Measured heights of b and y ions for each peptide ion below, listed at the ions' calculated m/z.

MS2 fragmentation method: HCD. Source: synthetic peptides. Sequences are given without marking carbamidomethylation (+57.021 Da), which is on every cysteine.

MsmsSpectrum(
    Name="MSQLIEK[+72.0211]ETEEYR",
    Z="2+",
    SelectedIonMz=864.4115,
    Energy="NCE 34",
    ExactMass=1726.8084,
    mass_to_charge=[175.119, 338.182, 347.138, 460.222, 467.225, 697.315, 826.358, 1026.474, 1155.516, 1268.600, 1381.685],
    y=[38, 21, 37, 20, 8, 22, 36, 45, 100, 79, 30],
    assignment=["y1", "y2", "b3", "b4", "y3", "y5", "y6", "y7", "y8", "y9", "y10"]
)

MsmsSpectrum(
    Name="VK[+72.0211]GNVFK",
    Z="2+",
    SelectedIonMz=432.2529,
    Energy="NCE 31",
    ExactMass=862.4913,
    mass_to_charge=[147.113, 236.132, 254.150, 282.661, 294.181, 357.213, 359.200, 382.719, 393.250, 471.256, 507.293, 564.314, 570.325, 717.393, 764.430],
    y=[48, 1, 4, 1, 39, 2, 1, 22, 7, 28, 5, 100, 13, 4, 88],
    assignment=["y1", "b4++", "y4++", "y5++", "y2", "b3", "b6++", "y6++", "y3", "b4", "y4", "y5", "b5", "b6", "y6"]
)

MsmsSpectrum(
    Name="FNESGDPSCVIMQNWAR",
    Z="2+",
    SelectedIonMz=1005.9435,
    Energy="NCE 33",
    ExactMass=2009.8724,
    mass_to_charge=[175.119, 246.156, 262.119, 391.161, 432.235, 478.193, 546.278, 650.242, 674.337, 681.326, 805.377, 918.461, 1017.530, 1177.561, 1264.593, 1361.645, 1476.672, 1533.694, 1620.726],
    y=[13, 6, 29, 12, 7, 2, 13, 3, 17, 2, 38, 34, 17, 17, 11, 100, 5, 10, 9],
    assignment=["y1", "y2", "b2", "b3", "y3", "b4", "y4", "b6", "y5", "y11++", "y6", "y7", "y8", "y9", "y10", "y11", "y12", "y13", "y14"]
)

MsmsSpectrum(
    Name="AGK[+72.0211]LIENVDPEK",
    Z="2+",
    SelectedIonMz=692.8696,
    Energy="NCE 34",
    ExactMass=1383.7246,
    mass_to_charge=[129.066, 147.113, 276.155, 329.182, 373.208, 442.266, 488.235, 587.304, 701.346, 830.389, 943.473, 1056.557],
    y=[4, 34, 6, 100, 74, 15, 13, 4, 12, 35, 51, 41],
    assignment=["b2", "y1", "y2", "b3", "y3", "b4", "y4", "y5", "y6", "y7", "y8", "y9"]
)

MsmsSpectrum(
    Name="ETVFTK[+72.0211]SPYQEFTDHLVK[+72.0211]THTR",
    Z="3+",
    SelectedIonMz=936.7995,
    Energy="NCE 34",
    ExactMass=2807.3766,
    mass_to_charge=[175.119, 231.098, 276.167, 330.166, 413.226, 463.775, 477.234, 514.273, 532.304, 640.341, 713.875, 714.389, 778.397, 778.398, 813.458, 842.426, 865.430, 923.958, 926.542, 972.484, 998.470, 1016.000, 1063.601, 1116.058, 1166.582, 1178.628, 1240.116, 1279.675, 1289.651, 1317.640, 1426.744, 1555.786, 1683.845, 1846.908, 1943.961],
    y=[22, 27, 11, 20, 20, 2, 3, 38, 3, 3, 8, 55, 9, 9, 43, 16, 2, 18, 34, 100, 4, 90, 57, 22, 21, 26, 17, 38, 3, 6, 32, 21, 10, 4, 6],
    assignment=["y1", "b2", "y2", "b3", "y3", "y7++", "b4", "y4", "y8++", "y10++", "y11++", "y5", "y12++", "b6", "y6", "y13++", "b7", "y14++", "y7", "y15++", "b16++", "y16++", "y8", "y17++", "y18++", "y9", "y19++", "y10", "y20++", "b21++", "y11", "y12", "y13", "y14", "y15"]
)

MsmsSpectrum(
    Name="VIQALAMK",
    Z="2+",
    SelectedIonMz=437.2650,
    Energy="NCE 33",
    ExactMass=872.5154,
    mass_to_charge=[147.113, 213.160, 278.153, 341.218, 349.190, 462.274, 533.312, 661.370, 774.454],
    y=[41, 33, 60, 9, 64, 36, 57, 100, 30],
    assignment=["y1", "b2", "y2", "b3", "y3", "y4", "y5", "y6", "y7"]
)

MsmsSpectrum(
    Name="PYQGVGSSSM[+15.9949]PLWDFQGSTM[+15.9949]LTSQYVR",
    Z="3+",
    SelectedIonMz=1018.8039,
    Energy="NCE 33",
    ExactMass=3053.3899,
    mass_to_charge=[175.119, 261.123, 274.187, 389.182, 437.251, 446.203, 545.272, 565.309, 602.293, 652.341, 689.325, 753.389, 776.357, 863.389, 866.473, 1013.508, 1022.993, 1114.556, 1201.588, 1220.562, 1258.610, 1386.668, 1533.737, 1648.764],
    y=[53, 17, 17, 41, 38, 24, 37, 17, 7, 72, 16, 100, 10, 20, 72, 27, 8, 15, 22, 23, 58, 19, 11, 8],
    assignment=["y1", "b2", "y2", "b3", "y3", "b4", "b5", "y4", "b6", "y5", "b7", "y6", "b8", "b9", "y7", "y8", "y17++", "y9", "y10", "b12", "y11", "y12", "y13", "y14"]
)

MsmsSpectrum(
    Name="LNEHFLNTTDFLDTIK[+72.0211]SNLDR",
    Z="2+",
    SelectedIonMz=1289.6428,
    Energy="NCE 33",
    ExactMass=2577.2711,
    mass_to_charge=[175.119, 228.134, 290.146, 357.177, 403.230, 494.236, 517.273, 604.305, 641.304, 754.388, 780.870, 804.421, 805.407, 868.431, 917.505, 969.479, 969.494, 1018.553, 1070.526, 1111.558, 1133.580, 1176.079, 1185.553, 1233.101, 1246.664, 1332.622, 1393.732, 1445.706, 1508.759, 1560.733, 1609.807, 1661.781, 1710.854, 1774.865, 1824.897, 1937.981, 1974.981],
    y=[50, 11, 6, 9, 8, 80, 13, 36, 100, 44, 1, 39, 12, 24, 13, 8, 8, 82, 3, 14, 35, 2, 14, 3, 24, 6, 55, 5, 24, 6, 33, 1, 33, 2, 41, 30, 1],
    assignment=["y1", "b2", "y2", "b3", "y3", "b4", "y4", "y5", "b5", "b6", "b13++", "y6", "y13++", "b7", "y7", "b8", "y16++", "y8", "b9", "y18++", "y9", "y19++", "b10", "y20++", "y10", "b11", "y11", "b12", "y12", "b13", "y13", "b14", "y14", "b15", "y15", "y16", "b16"]
)

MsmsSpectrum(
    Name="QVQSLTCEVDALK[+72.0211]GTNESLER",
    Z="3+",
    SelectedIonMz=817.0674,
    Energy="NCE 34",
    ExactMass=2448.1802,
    mass_to_charge=[175.119, 228.134, 304.162, 356.193, 417.246, 443.225, 504.278, 553.278, 556.309, 609.820, 633.320, 657.357, 747.363, 848.411, 905.432, 946.430, 1105.548, 1218.632, 1289.670, 1404.697, 1503.765],
    y=[16, 6, 4, 6, 9, 2, 12, 5, 4, 1, 5, 5, 10, 14, 100, 3, 43, 11, 5, 9, 1],
    assignment=["y1", "b2", "y2", "b3", "y3", "b4", "y4", "y9++", "b5", "y10++", "y5", "b6", "y6", "y7", "y8", "b8", "y9", "y10", "y11", "y12", "y13"]
)

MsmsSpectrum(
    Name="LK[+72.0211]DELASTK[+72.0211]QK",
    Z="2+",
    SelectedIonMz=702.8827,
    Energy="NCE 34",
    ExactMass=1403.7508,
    mass_to_charge=[147.113, 275.171, 314.207, 429.234, 475.287, 558.277, 576.335, 646.341, 663.367, 734.404, 847.488, 976.531, 1091.558, 1291.674],
    y=[9, 11, 38, 20, 19, 16, 17, 4, 39, 58, 32, 23, 100, 8],
    assignment=["y1", "y2", "b2", "b3", "y3", "b4", "y4", "y10++", "y5", "y6", "y7", "y8", "y9", "y10"]
)

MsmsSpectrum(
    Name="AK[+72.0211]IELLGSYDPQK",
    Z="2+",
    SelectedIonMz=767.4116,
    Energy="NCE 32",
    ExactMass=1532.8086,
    mass_to_charge=[147.113, 272.160, 275.171, 372.224, 385.245, 487.251, 514.287, 627.371, 650.314, 694.359, 731.893, 737.346, 740.455, 794.368, 884.509, 907.452, 1020.536, 1149.579, 1262.663, 1387.710],
    y=[6, 100, 3, 69, 28, 13, 13, 10, 6, 1, 1, 7, 3, 44, 1, 23, 11, 16, 23, 1],
    assignment=["y1", "b2", "y2", "y3", "b3", "y4", "b4", "b5", "y5", "b12++", "y12++", "y6", "b6", "y7", "b8", "y8", "y9", "y10", "y11", "b12"]
)